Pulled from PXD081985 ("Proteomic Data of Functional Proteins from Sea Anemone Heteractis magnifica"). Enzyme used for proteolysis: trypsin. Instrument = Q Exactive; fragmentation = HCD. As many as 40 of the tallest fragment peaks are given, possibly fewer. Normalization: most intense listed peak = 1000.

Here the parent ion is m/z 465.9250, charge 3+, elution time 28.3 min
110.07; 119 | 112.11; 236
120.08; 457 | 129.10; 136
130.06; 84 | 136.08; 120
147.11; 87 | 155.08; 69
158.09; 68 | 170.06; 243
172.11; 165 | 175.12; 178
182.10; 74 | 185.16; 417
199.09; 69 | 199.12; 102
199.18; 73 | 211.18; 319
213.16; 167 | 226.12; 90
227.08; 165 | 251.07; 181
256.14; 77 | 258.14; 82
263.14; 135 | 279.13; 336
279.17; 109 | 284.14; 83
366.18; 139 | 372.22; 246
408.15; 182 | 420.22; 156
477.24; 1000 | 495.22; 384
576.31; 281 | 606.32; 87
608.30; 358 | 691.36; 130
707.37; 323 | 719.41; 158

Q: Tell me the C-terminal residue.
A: Arginine, R.

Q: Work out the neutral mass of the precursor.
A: The value is 1394.753 Da, the product of (m/z − 1.00728) and 3.

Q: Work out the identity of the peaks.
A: y1 +R = 175.12, y4 +GST = 420.22, y5 +G = 477.24, y6 +V = 576.31, b4 = 495.22, b5 +I = 608.30, b6 +V = 707.37, y1-17 = 158.09, int IHD = 366.18, imm. H = 110.07

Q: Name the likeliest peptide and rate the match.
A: EIHDIVLVGGSTR, 99%

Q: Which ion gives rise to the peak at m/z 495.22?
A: The ion at m/z 495.22 is b4, corresponding to the first 4 residues (EIHD), charge 1+.

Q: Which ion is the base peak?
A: The peak at m/z 477.24 comes from y5, that is, the last 5 residues (GGSTR), charge 1+.